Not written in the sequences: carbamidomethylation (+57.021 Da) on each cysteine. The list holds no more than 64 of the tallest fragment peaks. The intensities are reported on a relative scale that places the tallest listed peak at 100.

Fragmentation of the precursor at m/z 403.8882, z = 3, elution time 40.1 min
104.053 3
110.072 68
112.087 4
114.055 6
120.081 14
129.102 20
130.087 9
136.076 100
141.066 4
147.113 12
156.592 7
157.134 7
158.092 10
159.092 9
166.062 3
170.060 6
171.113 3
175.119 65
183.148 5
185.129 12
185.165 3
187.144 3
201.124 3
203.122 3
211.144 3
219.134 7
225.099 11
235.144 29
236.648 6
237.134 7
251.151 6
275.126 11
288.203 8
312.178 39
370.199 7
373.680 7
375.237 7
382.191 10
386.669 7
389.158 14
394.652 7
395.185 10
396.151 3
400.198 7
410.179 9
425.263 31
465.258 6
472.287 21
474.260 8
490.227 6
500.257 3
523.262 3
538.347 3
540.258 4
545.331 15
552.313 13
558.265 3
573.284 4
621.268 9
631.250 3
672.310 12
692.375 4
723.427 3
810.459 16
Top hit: YVHSANILHR
Assignment confidence: 99%
Modifications: none
Molecular formula: C54H84N18O14
Mass error: +1.1 ppm
Share of listed intensity explained: 60%
Bonds covered: 8 of 9
Observed mass: 1208.643 Da
Order not fixed by the main ion series: Y1-V2
Labelled peaks: 175.119 [y1]; 312.178 [y2]; 156.592 [y2(2+)]; 425.263 [y3]; 538.347 [y4]; 723.427 [y6]; 810.459 [y7]; 474.260 [y8(2+)]; 400.198 [b3]; 558.265 [b5]; 672.310 [b6]; 158.092 [y1-17]; 465.258 [y8-18(2+)]; 382.191 [b3-18]; 540.258 [b5-18]; 235.144 [a2]; 225.099 [internal HS]; 237.134 [internal VH]; 251.151 [internal LH]; 410.179 [internal HSAN]; 110.072 [imm(H)]; 112.087 [imm(R-17)]; 136.076 [imm(Y)]

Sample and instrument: The proteins were cleaved with trypsin. The data come from Q Exactive.